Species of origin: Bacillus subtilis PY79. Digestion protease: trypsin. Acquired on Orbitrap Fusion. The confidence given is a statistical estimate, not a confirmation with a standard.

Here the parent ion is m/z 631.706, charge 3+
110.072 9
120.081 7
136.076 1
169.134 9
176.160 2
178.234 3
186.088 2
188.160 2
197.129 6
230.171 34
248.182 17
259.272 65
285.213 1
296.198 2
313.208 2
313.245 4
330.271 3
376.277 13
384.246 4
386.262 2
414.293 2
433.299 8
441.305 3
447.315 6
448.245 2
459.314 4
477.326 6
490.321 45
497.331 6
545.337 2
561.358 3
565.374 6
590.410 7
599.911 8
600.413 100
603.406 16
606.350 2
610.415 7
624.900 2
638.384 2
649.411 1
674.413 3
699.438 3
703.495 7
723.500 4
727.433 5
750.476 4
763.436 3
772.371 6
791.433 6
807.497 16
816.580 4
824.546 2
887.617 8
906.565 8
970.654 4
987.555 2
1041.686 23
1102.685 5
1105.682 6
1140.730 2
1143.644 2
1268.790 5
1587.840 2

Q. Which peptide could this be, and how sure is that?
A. ANM[Oxidation]TK[TMT6plex]PVVGFIGGK[TMT6plex]
ID confidence: 99%
Alternative assignments: none in contention

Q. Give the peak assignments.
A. y1 at 376.277, y2 at 433.299, y3 at 490.321, y4 at 603.406, y5 at 750.476, y6 at 807.497, y7 at 906.565, y9 at 1102.685, b2 at 186.088, b5 at 791.433, b7 at 987.555, b9 at 1143.644, b5-CH4SO at 727.433, a5 at 763.436, int PVV at 296.198, int M[Oxidation]TK[TMT6plex] at 606.350, immonium F at 120.081, cleaved tag at 230.171

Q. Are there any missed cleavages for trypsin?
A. Count: 0.

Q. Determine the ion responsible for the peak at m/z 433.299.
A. The signal at m/z 433.299 corresponds to y2, namely the last 2 residues (GK), charge 1+.